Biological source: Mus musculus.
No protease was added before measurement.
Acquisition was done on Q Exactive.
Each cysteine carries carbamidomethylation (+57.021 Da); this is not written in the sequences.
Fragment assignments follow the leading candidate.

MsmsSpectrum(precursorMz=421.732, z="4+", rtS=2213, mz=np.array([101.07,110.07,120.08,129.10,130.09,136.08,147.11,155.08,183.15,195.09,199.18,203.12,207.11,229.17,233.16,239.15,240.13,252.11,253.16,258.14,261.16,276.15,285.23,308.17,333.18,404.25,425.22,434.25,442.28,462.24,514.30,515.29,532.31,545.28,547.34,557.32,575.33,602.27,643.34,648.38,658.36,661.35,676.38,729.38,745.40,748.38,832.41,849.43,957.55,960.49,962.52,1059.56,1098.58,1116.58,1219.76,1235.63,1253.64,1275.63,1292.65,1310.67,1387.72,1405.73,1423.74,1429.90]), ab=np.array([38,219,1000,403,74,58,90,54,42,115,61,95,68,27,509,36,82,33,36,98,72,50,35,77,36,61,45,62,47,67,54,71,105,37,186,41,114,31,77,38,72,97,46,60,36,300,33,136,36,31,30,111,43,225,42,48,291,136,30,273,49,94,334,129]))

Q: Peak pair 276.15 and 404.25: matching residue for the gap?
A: Peak-to-peak difference 128.10; matches lysine (K), residue mass 128.09.

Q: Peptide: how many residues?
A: 15 residues long.

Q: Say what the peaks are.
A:
mz,ion
110.07,immonium H
120.08,immonium F
129.10,y1-H2O
130.09,y1-NH3
147.11,y1
155.08,internal GP
195.09,internal GH
233.16,a2
252.11,internal GHG
258.14,y2-H2O
261.16,b2
276.15,y2
308.17,internal LGH
404.25,y3
425.22,y7(2+)
514.30,y4-H2O
515.29,y4-NH3
532.31,y4
643.34,y5-H2O
661.35,y5
748.38,y6
832.41,y7-NH3
849.43,y7
962.52,y8
1059.56,y9
1098.58,y10-H2O
1116.58,y10
1235.63,y11-H2O
1253.64,y11
1292.65,y12-H2O
1310.67,y12
1405.73,y13-H2O
1423.74,y13

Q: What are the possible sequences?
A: FILGHGPLTSEQKEK
Certainty: confident

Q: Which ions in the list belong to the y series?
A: y1, y2, y3, y4, y5, y6, y7, y8, y9, y10, y11, y12 and y13.

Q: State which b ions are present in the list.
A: b2.

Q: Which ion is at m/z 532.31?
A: The signal at m/z 532.31 corresponds to y4, namely the last 4 residues (QKEK), charge 1+.